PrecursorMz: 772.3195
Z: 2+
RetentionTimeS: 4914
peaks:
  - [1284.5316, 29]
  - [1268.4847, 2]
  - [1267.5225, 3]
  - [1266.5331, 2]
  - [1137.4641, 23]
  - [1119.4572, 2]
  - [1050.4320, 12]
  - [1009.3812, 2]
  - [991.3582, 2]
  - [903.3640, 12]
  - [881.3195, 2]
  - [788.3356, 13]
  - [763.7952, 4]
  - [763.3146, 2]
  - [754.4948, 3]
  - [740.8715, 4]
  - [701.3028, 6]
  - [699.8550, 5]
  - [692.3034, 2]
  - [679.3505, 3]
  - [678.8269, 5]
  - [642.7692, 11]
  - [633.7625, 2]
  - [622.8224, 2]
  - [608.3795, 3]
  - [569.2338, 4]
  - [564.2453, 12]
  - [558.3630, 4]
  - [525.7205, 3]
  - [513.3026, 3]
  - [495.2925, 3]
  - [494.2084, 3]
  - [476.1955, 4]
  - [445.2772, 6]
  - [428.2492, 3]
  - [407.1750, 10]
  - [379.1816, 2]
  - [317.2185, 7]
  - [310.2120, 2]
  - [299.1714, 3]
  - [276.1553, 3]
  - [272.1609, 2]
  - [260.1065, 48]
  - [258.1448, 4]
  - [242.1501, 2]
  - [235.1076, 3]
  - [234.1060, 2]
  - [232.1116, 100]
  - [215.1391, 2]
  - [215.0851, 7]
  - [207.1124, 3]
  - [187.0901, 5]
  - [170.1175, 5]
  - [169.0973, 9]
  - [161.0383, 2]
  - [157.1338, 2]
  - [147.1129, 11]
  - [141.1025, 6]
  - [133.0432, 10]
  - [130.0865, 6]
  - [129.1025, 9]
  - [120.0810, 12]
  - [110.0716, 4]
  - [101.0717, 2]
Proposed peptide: C[Carbamidomethyl]VFSFDSHC[Carbamidomethyl]QEK (0.99)
Molecular formula: C65H94N18O22S2; Matched intensity: 76%; Neutral mass: 1542.624 Da; Residues whose order the peaks leave open: C9-Q10
Assigned peaks:
mz,ion
101.0717,immonium Q
110.0716,immonium H
120.0810,immonium F
129.1025,y1-H2O
130.0865,y1-NH3
133.0432,a1
147.1129,y1
207.1124,int(FS-CO)
232.1116,a2
235.1076,int(FS)
258.1448,y2-H2O
260.1065,b2
276.1553,y2
379.1816,a3
407.1750,b3
476.1955,b4-H2O
494.2084,b4
525.7205,y8++
564.2453,y4
569.2338,y9++
633.7625,y10-H2O++
642.7692,y10++
692.3034,y11++
701.3028,y5
763.3146,prec-H2O++
788.3356,y6
903.3640,y7
1050.4320,y8
1119.4572,y9-H2O
1137.4641,y9
1266.5331,y10-H2O
1268.4847,b10
1284.5316,y10

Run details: The biological source of the sample is Homo sapiens. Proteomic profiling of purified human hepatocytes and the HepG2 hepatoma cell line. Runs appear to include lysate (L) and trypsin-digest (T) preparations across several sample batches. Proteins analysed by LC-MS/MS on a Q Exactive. Conditions of this sample: method: Q Exactive, LC-MS/MS. Proteolysis: trypsin. The experiment used HCD for fragmentation.